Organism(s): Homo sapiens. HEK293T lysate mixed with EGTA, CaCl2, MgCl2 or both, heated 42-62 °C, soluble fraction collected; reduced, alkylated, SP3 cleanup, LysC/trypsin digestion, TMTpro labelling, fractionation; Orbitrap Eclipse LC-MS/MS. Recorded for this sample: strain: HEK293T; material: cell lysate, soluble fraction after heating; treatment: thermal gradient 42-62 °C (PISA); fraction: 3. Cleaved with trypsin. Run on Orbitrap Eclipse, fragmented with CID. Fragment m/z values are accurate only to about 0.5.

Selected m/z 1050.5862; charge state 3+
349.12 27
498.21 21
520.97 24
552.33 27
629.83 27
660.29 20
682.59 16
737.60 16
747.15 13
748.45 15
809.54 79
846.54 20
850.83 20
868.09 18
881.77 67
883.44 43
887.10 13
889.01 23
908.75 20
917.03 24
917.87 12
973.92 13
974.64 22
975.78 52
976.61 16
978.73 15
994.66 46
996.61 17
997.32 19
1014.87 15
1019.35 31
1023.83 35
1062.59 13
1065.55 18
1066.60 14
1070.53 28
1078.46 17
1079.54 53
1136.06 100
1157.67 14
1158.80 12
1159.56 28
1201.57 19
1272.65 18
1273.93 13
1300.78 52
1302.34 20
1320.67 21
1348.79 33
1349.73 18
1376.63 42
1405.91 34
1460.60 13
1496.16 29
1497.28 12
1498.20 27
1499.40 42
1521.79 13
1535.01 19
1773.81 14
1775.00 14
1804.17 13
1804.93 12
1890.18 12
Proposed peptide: (+304.21)-K(+304.21)IW(+3.99)C(+57.02)FGPDGTGPNILTDITK(+304.21)
Probability: 85%
Also possible: none
Chemical formula: C124[13C]21H232N28[15N]6O40S
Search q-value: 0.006
Protein: Elongation factor 2 (EEF2, P13639)
Taxon: Homo sapiens
Observed mass: 3148.737 Da
Annotation:
b(3)^2: 520.97
y(2): 552.33
b(1): 737.60
b(2): 850.83
y(5): 881.77
y(16)^2: 975.78
y(6): 994.66
b(14)^2: 1078.46
y(9)-H2O: 1300.78